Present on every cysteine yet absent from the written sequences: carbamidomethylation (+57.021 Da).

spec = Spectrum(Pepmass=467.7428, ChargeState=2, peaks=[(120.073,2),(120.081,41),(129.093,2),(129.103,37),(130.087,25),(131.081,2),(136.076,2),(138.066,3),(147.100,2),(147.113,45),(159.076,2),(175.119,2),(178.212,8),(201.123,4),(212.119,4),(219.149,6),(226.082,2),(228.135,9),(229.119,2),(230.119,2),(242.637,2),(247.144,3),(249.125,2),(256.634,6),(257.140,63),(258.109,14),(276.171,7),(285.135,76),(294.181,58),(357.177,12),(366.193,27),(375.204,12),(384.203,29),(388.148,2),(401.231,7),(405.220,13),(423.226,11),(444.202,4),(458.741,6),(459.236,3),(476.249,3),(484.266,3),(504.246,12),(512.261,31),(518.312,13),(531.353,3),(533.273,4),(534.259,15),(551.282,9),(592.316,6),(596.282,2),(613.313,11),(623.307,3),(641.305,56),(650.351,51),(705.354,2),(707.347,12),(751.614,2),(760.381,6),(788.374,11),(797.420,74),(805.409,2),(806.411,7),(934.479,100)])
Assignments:
* 147.113 = y1 +K
* 294.181 = y2 +F
* 423.226 = y3 +E
* 650.351 = y6 +GGL
* 797.420 = y7 +F
* 285.135 = b2 +HF
* 512.261 = b5 +GGL
* 256.634 = b5²⁺
* 641.305 = b6 +E
* 788.374 = b7 +F
* 129.103 = y1-H2O
* 130.087 = y1-NH3
* 276.171 = y2-H2O
* 257.140 = a2
* 484.266 = a5
* 613.313 = a6
* 760.381 = a7
* 458.741 = parent-H2O²⁺
* 934.479 = parent
* 228.135 = internal GGL
* 357.177 = internal GGLE
* 375.204 = internal FGGL
* 120.081 = immonium F
Best hit: HFGGLEFK, firm, 98%
Mods: none; Intensity explained: 75%; Taxon: Spodoptera frugiperda; Observed mass: 933.471 Da; Order not fixed by the main ion series: G3-L5

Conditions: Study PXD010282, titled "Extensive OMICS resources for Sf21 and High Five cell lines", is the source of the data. Organisms in this study: Spodoptera frugiperda and Trichoplusia ni. Conditions of this sample: strain: High Five; material: cells; extract: tryptic peptides, high pH reversed-phase prefractionated; method: MaxQuant Andromeda peak list, HCD FTMS. The proteins were cleaved with trypsin. These are deconvoluted peaks, so an ion of higher charge, the precursor included, can appear at its 1+ m/z.